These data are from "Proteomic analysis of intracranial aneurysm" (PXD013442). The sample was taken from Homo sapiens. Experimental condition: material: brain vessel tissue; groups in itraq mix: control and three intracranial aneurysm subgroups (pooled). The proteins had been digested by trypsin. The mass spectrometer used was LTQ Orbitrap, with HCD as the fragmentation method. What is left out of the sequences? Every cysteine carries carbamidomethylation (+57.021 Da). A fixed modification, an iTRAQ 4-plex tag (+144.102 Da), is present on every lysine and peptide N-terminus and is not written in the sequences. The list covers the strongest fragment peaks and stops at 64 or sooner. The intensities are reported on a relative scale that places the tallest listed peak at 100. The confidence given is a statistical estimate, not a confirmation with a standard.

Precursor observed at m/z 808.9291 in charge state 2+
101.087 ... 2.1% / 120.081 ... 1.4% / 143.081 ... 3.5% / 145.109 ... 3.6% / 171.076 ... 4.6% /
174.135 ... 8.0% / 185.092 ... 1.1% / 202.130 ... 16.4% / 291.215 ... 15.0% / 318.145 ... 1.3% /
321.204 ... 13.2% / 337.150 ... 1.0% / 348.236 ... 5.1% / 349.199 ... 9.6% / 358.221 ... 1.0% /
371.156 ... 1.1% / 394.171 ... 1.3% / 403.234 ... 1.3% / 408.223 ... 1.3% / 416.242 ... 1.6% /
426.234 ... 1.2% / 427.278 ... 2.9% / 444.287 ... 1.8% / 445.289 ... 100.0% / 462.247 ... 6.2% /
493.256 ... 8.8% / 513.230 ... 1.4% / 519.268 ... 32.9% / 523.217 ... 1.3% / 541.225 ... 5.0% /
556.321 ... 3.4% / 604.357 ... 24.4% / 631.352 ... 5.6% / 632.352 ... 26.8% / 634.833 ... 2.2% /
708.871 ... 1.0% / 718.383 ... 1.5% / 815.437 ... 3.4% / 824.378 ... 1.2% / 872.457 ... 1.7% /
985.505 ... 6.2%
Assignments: F immonium (120.081), int(P[+15.9949]G-CO) (143.081), intact tag (145.109), int(P[+15.9949]G) (171.076), a1 (174.135), int(PS) (185.092), b1 (202.130), y1 (291.215), int(FP[+15.9949]G) (318.145), a2 (321.204), y2 (348.236), b2 (349.199), int(PSGE) (371.156), y7++ (408.223), y3-H2O (427.278), y3 (445.289), b3 (462.247), y9++ (493.256), b4 (519.268), int(P[+15.9949]GPSGE) (541.225), y4-H2O (556.321), a5 (604.357), y5 (631.352), b5 (632.352), y12++ (634.833), y6 (718.383), y7 (815.437), y8 (872.457), y9 (985.505)
Proposed sequence: GFP[+15.9949]GLP[+15.9949]GPSGEPGK
Posterior probability: 0.90
Competing matches: -
Cleavages seen: 12 of 13; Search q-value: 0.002; Residues the ladder does not order: G10-E11